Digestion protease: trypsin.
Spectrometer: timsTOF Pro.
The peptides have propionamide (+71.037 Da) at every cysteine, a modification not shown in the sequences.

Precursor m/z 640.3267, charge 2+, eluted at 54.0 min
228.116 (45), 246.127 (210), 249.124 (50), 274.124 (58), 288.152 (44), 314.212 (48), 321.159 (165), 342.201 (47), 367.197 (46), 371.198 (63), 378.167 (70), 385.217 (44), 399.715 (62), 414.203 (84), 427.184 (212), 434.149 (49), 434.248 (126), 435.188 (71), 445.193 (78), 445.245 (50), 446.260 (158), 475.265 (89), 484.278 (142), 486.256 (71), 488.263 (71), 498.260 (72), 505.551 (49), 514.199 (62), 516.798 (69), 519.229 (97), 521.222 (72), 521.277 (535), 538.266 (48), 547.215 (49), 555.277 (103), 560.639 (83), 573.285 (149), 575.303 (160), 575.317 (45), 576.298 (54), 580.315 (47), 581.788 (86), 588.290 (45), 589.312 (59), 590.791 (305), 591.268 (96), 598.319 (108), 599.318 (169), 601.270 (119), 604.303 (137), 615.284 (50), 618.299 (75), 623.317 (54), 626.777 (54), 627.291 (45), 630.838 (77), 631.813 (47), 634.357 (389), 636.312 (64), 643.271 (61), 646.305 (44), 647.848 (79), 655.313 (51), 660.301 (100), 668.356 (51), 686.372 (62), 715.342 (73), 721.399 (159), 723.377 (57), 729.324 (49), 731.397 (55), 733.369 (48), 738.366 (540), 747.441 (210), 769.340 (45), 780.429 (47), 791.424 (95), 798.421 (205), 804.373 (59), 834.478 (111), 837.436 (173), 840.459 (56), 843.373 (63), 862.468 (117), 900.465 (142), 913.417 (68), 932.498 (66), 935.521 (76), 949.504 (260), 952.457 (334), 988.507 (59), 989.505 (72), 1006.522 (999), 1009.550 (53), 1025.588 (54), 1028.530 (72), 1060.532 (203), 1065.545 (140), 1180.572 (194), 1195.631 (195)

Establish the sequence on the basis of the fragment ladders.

The precursor m/z of 640.3267 at charge 2+ translates to a neutral mass of 1278.639 Da.

Start at 19.018 (water plus a proton) and follow the y series from the C-terminus:
y2 321.159: +302.141 = a gap (could be C(+71.04) + K, in either order)
y3 434.248: +113.089 = L/I
y4 521.277: +87.029 = S
y5 634.357: +113.080 = L/I
y6 747.441: +113.084 = L/I
y7 862.468: +115.027 = perhaps D
y8 949.504: +87.036 = S
y9 1006.522: +57.018 = G
y10 1180.572: +174.050 = C(+71.04)
Delta mass, final y ion to intact peptide (MH+): 99.07 = V

These singly charged ions give only part of the sequence: VCGS<115.027>LLSL<302.141>. Read L as L or I.

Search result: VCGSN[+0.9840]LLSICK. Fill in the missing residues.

N[+0.9840] weighs 115.027, for the gap of 115.027.
C[+71.0371]K weighs 302.141, for the gap of 302.141.
The peptide's calculated mass is 1278.631 Da.

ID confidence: secure
Interpreted peaks:
  246.13 a_2
  274.12 b_2
  321.16 y_2
  342.20 int N[+0.9840]LL
  434.25 y_3
  521.28 y_4
  581.79 y_10-H2O²⁺
  590.79 y_10²⁺
  631.81 precursor-NH3²⁺
  634.36 y_5
  747.44 y_6
  862.47 y_7
  949.50 y_8
  988.51 y_9-H2O
  989.51 y_9-NH3
  1006.52 y_9
  1180.57 y_10